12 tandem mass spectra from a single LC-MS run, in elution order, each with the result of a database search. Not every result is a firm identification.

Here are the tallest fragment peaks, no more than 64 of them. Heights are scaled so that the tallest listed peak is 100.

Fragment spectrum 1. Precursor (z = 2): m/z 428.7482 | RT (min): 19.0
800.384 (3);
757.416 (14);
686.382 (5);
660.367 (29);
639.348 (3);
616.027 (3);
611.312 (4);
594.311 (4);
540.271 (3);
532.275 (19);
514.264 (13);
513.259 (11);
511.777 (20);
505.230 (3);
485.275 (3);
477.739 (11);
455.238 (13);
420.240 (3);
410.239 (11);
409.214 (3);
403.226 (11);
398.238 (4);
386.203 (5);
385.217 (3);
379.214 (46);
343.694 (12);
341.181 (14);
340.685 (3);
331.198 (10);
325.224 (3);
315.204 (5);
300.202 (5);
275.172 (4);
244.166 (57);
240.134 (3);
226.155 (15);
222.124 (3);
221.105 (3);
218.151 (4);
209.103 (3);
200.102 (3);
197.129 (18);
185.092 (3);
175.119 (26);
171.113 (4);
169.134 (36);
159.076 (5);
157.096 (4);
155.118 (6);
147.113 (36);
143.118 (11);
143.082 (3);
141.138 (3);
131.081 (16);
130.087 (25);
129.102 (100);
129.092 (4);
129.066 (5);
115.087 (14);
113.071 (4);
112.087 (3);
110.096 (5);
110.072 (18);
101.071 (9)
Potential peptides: unassigned

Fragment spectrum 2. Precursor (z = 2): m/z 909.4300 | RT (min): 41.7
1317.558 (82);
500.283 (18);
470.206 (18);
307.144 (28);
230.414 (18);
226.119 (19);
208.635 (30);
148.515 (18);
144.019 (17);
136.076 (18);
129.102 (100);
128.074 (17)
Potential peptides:
1. KENKPSWFGLC(cam)YC(cam)K via the M+1 peak (confidence 60%)
Identified fragments: 307.144 [y2] | 470.206 [y3] | 1317.558 [y10] | 500.283 [b4] | 129.102 [y1-H2O] | 136.076 [immonium Y]

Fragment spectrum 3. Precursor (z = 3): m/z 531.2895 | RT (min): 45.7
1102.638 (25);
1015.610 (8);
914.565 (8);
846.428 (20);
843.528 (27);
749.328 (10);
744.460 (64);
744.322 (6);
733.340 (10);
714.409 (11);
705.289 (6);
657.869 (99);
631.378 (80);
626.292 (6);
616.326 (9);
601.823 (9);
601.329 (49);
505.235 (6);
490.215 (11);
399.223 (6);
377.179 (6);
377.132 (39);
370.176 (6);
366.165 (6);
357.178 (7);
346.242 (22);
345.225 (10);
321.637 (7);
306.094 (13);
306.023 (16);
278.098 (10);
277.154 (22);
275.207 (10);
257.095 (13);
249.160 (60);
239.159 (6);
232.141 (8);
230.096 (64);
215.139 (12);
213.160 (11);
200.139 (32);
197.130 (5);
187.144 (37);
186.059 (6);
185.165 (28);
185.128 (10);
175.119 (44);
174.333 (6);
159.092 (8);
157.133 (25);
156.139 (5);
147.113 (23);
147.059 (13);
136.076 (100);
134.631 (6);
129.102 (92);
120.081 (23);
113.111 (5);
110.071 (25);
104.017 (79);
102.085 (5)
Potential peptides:
1. C(pam)MALSTAVLVGEAKK (confidence 75%)
Identified fragments: 147.113 [y1] | 275.207 [y2] | 346.242 [y3] | 631.378 [y6] | 744.460 [y7] | 843.528 [y8] | 914.565 [y9] | 1015.610 [y10] | 1102.638 [y11] | 306.094 [b2] | 377.132 [b3] | 490.215 [b4] | 749.328 [b7] | 129.102 [y1-H2O] | 147.059 [a1] | 278.098 [a2] | 357.178 [internal-VGEA] | 399.223 [internal-LVGE]

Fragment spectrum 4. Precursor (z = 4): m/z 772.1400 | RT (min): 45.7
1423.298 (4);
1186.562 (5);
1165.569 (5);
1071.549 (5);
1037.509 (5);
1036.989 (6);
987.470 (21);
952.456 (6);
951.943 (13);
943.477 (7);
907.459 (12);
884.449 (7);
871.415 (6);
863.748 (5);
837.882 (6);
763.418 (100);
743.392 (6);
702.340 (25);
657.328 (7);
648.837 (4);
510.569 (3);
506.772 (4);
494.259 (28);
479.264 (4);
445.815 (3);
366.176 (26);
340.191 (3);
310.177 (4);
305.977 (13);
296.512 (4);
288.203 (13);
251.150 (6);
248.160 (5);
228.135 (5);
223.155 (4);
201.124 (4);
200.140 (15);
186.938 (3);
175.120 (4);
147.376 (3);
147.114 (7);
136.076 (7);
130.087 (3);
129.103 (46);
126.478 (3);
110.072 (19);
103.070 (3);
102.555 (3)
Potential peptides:
1. DLHIQSHISENRDEVEAVKNLYPSYK via the M+1 peak (confidence 90%)
Identified fragments: 147.114 [y1] | 310.177 [y2] | 494.259 [y4] | 657.328 [y5] | 884.449 [y7] | 506.772 [y8^2] | 366.176 [b3] | 479.264 [b4] | 837.882 [b14^2] | 951.943 [b16^2] | 987.470 [b17^2] | 1036.989 [b18^2] | 129.103 [y1-H2O] | 130.087 [y1-NH3] | 201.124 [a2] | 110.072 [immonium H] | 136.076 [immonium Y]

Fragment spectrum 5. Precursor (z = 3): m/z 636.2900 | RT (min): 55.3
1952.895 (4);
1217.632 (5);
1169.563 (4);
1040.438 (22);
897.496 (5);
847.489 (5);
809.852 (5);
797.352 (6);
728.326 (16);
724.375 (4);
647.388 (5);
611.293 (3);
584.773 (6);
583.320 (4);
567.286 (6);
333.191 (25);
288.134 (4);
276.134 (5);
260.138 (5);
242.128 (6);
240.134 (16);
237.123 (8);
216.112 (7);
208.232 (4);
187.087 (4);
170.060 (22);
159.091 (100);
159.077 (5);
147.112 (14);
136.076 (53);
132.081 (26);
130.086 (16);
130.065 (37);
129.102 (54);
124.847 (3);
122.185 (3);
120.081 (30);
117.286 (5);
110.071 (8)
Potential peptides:
1. WTYSAEKGWDDSFWK via the M+1 peak (confidence 99%)
Identified fragments: 147.112 [y1] | 333.191 [y2] | 567.286 [y4] | 797.352 [y6] | 1040.438 [y8] | 584.773 [y9^2] | 728.326 [y12^2] | 809.852 [y13^2] | 288.134 [b2] | 129.102 [y1-H2O] | 130.086 [y1-NH3] | 260.138 [a2] | 159.077 [internal-SA] | 120.081 [immonium F] | 136.076 [immonium Y] | 159.091 [immonium W]

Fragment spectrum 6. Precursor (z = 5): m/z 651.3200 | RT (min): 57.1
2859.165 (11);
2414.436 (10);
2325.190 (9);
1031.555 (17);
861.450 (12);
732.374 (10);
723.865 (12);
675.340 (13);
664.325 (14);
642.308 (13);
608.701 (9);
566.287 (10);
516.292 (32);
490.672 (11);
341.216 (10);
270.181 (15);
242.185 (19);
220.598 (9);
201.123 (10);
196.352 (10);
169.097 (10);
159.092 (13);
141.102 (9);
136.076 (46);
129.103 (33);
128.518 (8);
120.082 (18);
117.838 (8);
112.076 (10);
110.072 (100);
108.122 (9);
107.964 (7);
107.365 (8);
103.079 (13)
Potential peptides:
1. KLKIC(cam)EEETGSTSIQAADSTAVN(deam)GSITPTDK (confidence 45%)
2. KLKIC(cam)EEETGSTSIQAADSTAVNGSITPTDK via the M+1 peak (confidence 5%)
The 1 Da shift has two readings: isotope or deamidation.
Identified fragments (first sequence): 242.185 [b2] | 566.287 [b9^2] | 129.103 [y1-H2O]

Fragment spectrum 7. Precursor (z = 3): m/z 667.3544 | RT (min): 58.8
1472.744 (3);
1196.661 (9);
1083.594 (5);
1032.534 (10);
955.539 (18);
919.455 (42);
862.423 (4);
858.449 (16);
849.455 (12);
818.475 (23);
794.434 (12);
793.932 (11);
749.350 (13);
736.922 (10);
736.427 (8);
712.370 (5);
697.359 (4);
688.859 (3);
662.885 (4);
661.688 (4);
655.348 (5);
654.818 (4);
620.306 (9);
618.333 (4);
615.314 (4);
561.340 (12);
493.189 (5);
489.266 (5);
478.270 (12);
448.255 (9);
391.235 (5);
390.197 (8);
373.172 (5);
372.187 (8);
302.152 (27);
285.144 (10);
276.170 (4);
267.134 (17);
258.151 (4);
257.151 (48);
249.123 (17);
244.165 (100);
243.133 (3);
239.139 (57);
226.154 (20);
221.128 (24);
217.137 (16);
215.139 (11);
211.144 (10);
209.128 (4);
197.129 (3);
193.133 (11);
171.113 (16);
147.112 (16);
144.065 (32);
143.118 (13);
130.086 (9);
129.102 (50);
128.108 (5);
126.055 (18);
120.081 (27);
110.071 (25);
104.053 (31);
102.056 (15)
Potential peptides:
1. (ac)-ELEDFKLQHGSILGFPK (confidence 80%)
Identified fragments: 147.112 [y1] | 244.165 [y2] | 391.235 [y3] | 448.255 [y4] | 561.340 [y5] | 818.475 [y8] | 955.539 [y9] | 478.270 [y9^2] | 1083.594 [y10] | 1196.661 [y11] | 662.885 [y12^2] | 736.427 [y13^2] | 793.932 [y14^2] | 858.449 [y15^2] | 285.144 [b2] | 620.306 [b10^2] | 129.102 [y1-H2O] | 130.086 [y1-NH3] | 226.154 [y2-H2O] | 849.455 [y15-H2O^2] | 267.134 [b2-H2O] | 654.818 [b11-H2O^2] | 144.065 [a1] | 257.151 [a2] | 661.688 [prec-NH3^3] | 143.118 [internal-LG-CO] | 171.113 [internal-LG] | 215.139 [internal-LE-CO] | 243.133 [internal-LE] | 276.170 [internal-FK] | 302.152 [internal-GFP] | 102.056 [immonium E] | 110.071 [immonium H] | 120.081 [immonium F] | 794.434 [y14^2 isotope]

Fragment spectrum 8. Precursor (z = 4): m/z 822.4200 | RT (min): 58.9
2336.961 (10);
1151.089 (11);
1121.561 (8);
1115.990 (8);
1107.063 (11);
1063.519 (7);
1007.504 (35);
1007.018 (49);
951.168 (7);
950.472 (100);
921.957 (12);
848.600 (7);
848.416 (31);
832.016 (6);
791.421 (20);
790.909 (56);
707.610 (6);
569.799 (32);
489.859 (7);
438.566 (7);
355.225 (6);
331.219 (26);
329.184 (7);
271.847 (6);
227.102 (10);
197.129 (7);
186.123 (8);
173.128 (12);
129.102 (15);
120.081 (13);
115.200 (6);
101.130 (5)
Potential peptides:
1. VPEFDGKNVSSILGFDSNQLPANAPIEDRR via the M+1 peak (confidence 80%)
2. VPEFDGKN(deam)VSSILGFDSNQLPANAPIEDRR (confidence 10%)
The 1 Da shift has two readings: isotope or deamidation.
Identified fragments (first sequence): 331.219 [y2] | 569.799 [y10^2] | 790.909 [y14^2] | 848.416 [y15^2] | 921.957 [y16^2] | 950.472 [y17^2] | 1007.018 [y18^2] | 1107.063 [y20^2] | 197.129 [b2] | 1121.561 [y10-NH3] | 186.123 [internal-GK] | 227.102 [internal-PE] | 120.081 [immonium F]

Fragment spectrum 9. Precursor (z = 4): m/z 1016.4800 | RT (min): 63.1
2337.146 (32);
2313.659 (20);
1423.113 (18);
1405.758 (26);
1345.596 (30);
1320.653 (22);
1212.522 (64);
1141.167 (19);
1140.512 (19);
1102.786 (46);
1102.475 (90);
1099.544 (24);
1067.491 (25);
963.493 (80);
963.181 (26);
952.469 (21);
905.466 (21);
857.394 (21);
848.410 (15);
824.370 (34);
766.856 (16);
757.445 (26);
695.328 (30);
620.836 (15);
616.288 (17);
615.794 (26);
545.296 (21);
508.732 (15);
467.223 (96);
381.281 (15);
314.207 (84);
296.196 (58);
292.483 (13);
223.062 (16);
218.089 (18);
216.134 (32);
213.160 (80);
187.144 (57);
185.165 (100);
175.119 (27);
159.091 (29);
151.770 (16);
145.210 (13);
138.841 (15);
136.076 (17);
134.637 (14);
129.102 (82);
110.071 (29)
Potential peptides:
1. LVTISKDPYEAC(cam)DGAHAVVIC(cam)TEWDMFKELDYER via the M+2 peak (confidence 90%)
Identified fragments: 175.119 [y1] | 467.223 [y3] | 695.328 [y5] | 824.370 [y6] | 952.469 [y7] | 1099.544 [y8] | 615.794 [y9^2] | 1345.596 [y10] | 1067.491 [y16^2] | 1140.512 [y28^3] | 213.160 [b2] | 314.207 [b3] | 757.445 [b7] | 296.196 [b3-H2O] | 766.856 [b14-NH3^2] | 185.165 [a2] | 216.134 [internal-SK] | 110.071 [immonium H] | 136.076 [immonium Y] | 159.091 [immonium W]

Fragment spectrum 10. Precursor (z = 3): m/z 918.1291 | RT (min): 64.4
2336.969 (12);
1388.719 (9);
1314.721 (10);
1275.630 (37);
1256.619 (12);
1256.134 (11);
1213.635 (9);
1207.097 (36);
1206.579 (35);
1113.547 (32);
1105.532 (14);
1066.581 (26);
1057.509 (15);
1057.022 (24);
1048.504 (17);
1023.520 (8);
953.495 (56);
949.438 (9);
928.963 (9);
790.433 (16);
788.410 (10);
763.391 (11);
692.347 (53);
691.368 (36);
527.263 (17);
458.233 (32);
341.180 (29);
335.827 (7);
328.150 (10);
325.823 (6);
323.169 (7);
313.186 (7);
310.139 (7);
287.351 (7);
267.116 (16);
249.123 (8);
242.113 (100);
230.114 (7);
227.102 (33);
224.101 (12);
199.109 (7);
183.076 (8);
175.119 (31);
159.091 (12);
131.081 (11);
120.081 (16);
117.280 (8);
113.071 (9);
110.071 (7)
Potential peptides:
1. (ac)-AQVWLEQVC(cam)AHLGLGVQEPHPGER (confidence 70%)
Identified fragments: 175.119 [y1] | 458.233 [y4] | 692.347 [y6] | 949.438 [y8] | 1048.504 [y9] | 1105.532 [y10] | 1275.630 [y12] | 1388.719 [y13] | 763.391 [y14^2] | 1057.022 [y19^2] | 1113.547 [y20^2] | 1206.579 [y21^2] | 1256.134 [y22^2] | 242.113 [b2] | 341.180 [b3] | 527.263 [b4] | 224.101 [b2-H2O] | 323.169 [b3-H2O] | 313.186 [a3] | 227.102 [internal-EP] | 110.071 [immonium H] | 159.091 [immonium W]

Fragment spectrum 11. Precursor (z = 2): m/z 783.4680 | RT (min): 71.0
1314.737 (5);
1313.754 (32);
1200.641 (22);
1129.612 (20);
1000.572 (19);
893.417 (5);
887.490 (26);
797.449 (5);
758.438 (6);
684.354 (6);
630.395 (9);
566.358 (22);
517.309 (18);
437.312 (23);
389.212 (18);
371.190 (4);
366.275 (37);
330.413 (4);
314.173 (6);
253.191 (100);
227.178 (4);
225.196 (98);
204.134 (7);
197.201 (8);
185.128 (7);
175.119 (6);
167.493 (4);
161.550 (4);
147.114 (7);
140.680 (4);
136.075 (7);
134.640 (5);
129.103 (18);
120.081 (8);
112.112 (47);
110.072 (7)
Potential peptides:
1. (+26)-ILLAELEQLKGQGK (confidence 90%)
Identified fragments: 147.114 [y1] | 204.134 [y2] | 389.212 [y4] | 517.309 [y5] | 630.395 [y6] | 758.438 [y7] | 887.490 [y8] | 1000.572 [y9] | 1129.612 [y10] | 1200.641 [y11] | 1313.754 [y12] | 253.191 [b2] | 366.275 [b3] | 437.312 [b4] | 566.358 [b5] | 129.103 [y1-H2O] | 112.112 [a1] | 225.196 [a2] | 185.128 [internal-LA] | 227.178 [internal-LL] | 314.173 [internal-LAE] | 371.190 [internal-LEQ]

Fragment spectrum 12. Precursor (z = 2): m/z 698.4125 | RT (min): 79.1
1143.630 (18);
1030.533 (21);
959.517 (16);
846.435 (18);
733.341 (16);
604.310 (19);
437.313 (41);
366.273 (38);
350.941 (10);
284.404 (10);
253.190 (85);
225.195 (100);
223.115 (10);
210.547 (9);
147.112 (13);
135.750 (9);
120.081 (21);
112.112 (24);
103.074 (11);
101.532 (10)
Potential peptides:
1. (+26)-LLIALLESNQQK (confidence 90%)
Identified fragments: 147.112 [y1] | 604.310 [y5] | 733.341 [y6] | 846.435 [y7] | 959.517 [y8] | 1030.533 [y9] | 1143.630 [y10] | 253.190 [b2] | 366.273 [b3] | 437.313 [b4] | 112.112 [a1] | 225.195 [a2]

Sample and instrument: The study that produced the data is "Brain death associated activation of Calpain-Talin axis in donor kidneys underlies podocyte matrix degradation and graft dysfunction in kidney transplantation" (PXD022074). Species: Homo sapiens. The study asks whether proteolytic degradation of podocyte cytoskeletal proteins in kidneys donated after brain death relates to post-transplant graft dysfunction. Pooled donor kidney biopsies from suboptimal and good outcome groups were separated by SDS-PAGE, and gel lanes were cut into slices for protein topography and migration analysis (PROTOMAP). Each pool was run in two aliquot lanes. Sample conditions: run type: fraction series; material: kidney cortex biopsy, pooled; fraction: gel slice 13. The proteins were cleaved with trypsin. The data come from Q Exactive HF.